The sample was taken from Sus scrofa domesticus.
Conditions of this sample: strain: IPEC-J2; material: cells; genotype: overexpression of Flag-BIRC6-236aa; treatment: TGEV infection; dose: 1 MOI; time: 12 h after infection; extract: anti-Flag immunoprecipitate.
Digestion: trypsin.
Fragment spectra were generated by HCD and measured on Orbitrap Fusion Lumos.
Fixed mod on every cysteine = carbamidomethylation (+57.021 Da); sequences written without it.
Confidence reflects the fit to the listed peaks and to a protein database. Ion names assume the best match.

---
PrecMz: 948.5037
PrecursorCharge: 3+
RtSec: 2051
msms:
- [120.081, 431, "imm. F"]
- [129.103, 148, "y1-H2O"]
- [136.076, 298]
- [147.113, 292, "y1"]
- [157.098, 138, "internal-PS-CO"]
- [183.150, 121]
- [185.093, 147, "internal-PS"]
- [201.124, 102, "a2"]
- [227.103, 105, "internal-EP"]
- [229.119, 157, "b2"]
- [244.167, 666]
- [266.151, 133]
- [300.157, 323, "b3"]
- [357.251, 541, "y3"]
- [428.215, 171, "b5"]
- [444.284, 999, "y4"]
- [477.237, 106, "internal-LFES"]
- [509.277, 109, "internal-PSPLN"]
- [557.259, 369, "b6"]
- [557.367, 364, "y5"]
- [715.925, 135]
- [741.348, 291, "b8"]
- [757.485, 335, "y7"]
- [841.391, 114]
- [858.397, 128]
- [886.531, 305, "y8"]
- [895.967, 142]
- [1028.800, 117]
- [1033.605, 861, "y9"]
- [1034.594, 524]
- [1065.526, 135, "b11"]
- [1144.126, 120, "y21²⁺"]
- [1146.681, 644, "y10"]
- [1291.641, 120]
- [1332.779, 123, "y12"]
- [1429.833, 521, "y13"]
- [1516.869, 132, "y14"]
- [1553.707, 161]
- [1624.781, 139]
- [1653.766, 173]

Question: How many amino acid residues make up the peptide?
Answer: It has 27 residues.

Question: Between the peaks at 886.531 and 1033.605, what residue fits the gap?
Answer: The peaks are 147.074 apart, matching phenylalanine (F) with residue mass 147.068.

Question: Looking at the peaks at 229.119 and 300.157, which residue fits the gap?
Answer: Gap 71.038: alanine (A), residue mass 71.037.

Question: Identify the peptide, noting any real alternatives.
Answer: VEAAGEPSPLNFDSPSVLFESLISPIK
Est. probability: 99%

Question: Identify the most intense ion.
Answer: mz=444.284; ion=y4; description=the last 4 residues (SPIK), charge 1+

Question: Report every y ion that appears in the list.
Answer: y1, y3, y4, y5, y7, y8, y9, y10, y12, y13, y14 and y21.

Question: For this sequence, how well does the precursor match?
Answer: The calculated m/z comes out at 948.4953, for an error of +8.9 ppm.